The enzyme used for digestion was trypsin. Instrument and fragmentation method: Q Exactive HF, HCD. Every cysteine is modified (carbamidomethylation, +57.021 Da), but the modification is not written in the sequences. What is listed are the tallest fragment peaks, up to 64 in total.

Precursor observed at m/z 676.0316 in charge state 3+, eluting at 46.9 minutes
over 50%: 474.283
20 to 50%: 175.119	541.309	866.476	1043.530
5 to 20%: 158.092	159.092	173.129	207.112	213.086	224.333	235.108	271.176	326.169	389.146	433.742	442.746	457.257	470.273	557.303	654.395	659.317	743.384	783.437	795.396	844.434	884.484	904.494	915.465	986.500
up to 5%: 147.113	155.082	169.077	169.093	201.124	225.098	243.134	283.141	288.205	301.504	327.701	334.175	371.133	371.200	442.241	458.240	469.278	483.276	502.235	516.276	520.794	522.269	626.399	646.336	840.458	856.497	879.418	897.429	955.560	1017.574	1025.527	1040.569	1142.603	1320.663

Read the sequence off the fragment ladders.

The precursor m/z of 676.0316 at charge 3+ translates to a neutral mass of 2025.073 Da.

Starting from water plus a proton (19.018), the y series reads from the C-terminus:
y1 147.113: +128.095 = K
y? 470.273: +323.160 = a gap (residues unknown)
y? 557.303: +87.030 = S
y? 743.384: +186.081 = W
y? 844.434: +101.050 = T
y? 915.465: +71.031 = A
y? 986.500: +71.035 = A
y? 1043.530: +57.030 = G
y? 1142.603: +99.073 = V
Mass difference, last y ion to MH+: 883.48 = a gap (residues unknown)

b ions in order from the N-terminus, measured from a proton (1.007):
b? 371.200: +370.193 = a gap (residues unknown)
b? 442.241: +71.041 = A
b? 541.309: +99.068 = V
b? 654.395: +113.086 = L/I
b? 783.437: +129.042 = E
b? 884.484: +101.047 = T
b? 1040.569: +156.085 = possibly R, or G + V

These singly charged ions give only part of the sequence: [370.193 Da]AVLETVGAATWS[323.160 Da]K. Leu and Ile weigh the same, so both are written L.

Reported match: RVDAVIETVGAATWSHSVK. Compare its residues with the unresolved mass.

Gap 370.193 -> RVD (370.196)
Gap 323.160 -> HSV (323.159)
The peptide's calculated mass is 2025.064 Da.

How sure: 0.99
Annotation: 541.309 (b5); 1043.530 (y10); 866.476 (b8-H2O); 783.437 (b7); 654.395 (b6); 159.092 (W immonium); 884.484 (b8); 844.434 (y7); 915.465 (y8); 433.742 (b8-H2O^2); 743.384 (y6); 557.303 (y5); 173.129 (int TV-CO); 470.273 (y4); 986.500 (y9); 442.746 (b8^2); 1142.603 (y11); 442.241 (b4); 225.098 (int SH); 520.794 (b10^2); 201.124 (int TV); 243.134 (int IE); 327.701 (b6^2); 371.200 (b3); 483.276 (b9-H2O^2); 147.113 (y1); 458.240 (y8^2); 1025.527 (y10-H2O); 626.399 (a6); 522.269 (y10^2); 1040.569 (b10)